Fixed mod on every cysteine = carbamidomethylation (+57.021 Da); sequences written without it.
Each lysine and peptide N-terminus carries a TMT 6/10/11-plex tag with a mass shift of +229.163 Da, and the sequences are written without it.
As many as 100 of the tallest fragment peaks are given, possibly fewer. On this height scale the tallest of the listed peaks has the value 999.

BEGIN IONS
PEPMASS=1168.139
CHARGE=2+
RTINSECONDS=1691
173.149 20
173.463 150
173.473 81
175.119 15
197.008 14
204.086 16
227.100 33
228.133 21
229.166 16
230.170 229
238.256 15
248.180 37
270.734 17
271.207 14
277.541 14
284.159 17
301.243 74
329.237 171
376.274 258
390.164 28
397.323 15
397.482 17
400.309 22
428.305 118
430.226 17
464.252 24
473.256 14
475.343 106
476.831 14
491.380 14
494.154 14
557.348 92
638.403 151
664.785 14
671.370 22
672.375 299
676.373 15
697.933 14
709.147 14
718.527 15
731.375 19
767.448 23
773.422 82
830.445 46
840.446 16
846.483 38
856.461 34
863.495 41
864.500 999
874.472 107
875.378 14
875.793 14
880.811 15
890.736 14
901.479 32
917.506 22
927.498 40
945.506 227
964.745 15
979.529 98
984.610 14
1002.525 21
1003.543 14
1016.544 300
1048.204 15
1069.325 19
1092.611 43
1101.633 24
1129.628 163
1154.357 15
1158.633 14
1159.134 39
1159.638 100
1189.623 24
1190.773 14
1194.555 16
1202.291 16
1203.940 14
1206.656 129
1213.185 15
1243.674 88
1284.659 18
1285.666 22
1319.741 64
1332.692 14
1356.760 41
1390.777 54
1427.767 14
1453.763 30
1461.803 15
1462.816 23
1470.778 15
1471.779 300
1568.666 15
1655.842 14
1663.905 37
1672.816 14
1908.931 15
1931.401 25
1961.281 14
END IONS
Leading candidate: VVEDTTAAINLDPEYVK 0.99
Molecular formula: C99[13C]8H173N21[15N]2O34
Theoretical neutral mass: 2334.2724 Da
Share of listed intensity explained: 79%
Bonds covered: 16 of 16
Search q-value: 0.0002
Source protein: Mitochondrial import receptor subunit-like protein (CTHT_0062880, G0SE88)
Position in protein: 183-199
Fragment ions:
864.50 y5
1471.78 b12
1016.54 b8
672.38 b4
376.27 y1
230.17 whole tag
945.51 b7
329.24 b1
1129.63 b9
638.40 y3
1206.66 y8
428.31 b2
874.47 b6
475.34 y2
1159.64 prec-H2O++ M+1
979.53 y6
557.35 b3
1243.67 b10
773.42 b5
301.24 a1
1319.74 y9
1390.78 y10
1092.61 y7
1356.76 b11
927.50 b7-H2O
1159.13 prec-H2O++
846.48 y5-H2O
1663.91 y13
856.46 b6-H2O
227.10 internal PE
1453.76 b12-H2O
390.16 internal PEY
1101.63 a9
1189.62 y8-NH3
767.45 y4
1462.82 y11 M+1
400.31 a2
917.51 a7
228.13 internal IN
1461.80 y11

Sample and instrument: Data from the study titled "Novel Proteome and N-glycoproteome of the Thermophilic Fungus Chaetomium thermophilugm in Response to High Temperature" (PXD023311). The biological material was derived from Thermochaetoides thermophila. Proteins were proteolysed with trypsin. Instrument used: Q Exactive Plus. Fragmentation used: HCD.